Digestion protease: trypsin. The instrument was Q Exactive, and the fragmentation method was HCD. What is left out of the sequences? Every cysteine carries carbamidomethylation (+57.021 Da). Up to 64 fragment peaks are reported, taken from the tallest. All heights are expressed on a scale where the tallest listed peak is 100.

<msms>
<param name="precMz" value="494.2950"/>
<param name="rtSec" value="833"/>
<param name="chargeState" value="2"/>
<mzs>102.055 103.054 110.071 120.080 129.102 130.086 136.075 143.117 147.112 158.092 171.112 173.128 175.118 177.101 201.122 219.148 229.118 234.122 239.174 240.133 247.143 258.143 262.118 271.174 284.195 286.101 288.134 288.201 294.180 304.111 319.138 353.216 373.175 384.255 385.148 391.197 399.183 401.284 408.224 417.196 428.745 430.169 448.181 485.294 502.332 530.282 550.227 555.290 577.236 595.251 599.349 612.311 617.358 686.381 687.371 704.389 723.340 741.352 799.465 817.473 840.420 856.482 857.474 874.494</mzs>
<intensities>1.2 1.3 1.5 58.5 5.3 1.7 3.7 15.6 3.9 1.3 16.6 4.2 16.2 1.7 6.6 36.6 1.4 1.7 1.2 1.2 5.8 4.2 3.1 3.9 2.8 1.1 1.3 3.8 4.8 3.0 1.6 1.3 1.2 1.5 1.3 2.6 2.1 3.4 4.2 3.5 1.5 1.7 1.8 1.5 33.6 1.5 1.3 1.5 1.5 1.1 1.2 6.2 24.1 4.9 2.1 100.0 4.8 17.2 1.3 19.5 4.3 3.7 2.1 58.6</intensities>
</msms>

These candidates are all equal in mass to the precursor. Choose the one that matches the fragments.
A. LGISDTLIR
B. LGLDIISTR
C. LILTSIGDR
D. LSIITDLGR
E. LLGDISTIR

It's A: LGISDTLIR. Matched b and y ions per candidate: 10 for A, 6 for B, 2 for C, 3 for D and 6 for E.

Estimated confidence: very strong
Explained peaks:
  175.12 y1
  288.20 y2
  401.28 y3
  502.33 y4
  617.36 y5
  704.39 y6
  817.47 y7
  874.49 y8
  171.11 b2
  284.20 b3
  158.09 y1-NH3
  271.17 y2-NH3
  384.26 y3-NH3
  599.35 y5-H2O
  686.38 y6-H2O
  799.47 y7-H2O
  856.48 y8-H2O
  857.47 y8-NH3
  428.75 y8-H2O^2
  353.22 b4-H2O
  143.12 a2
  173.13 internal-IS-CO
  201.12 internal-IS
  240.13 internal-GIS-H2O
  258.14 internal-GIS
  286.10 internal-SDT-H2O
  304.11 internal-SDT
  417.20 internal-ISDT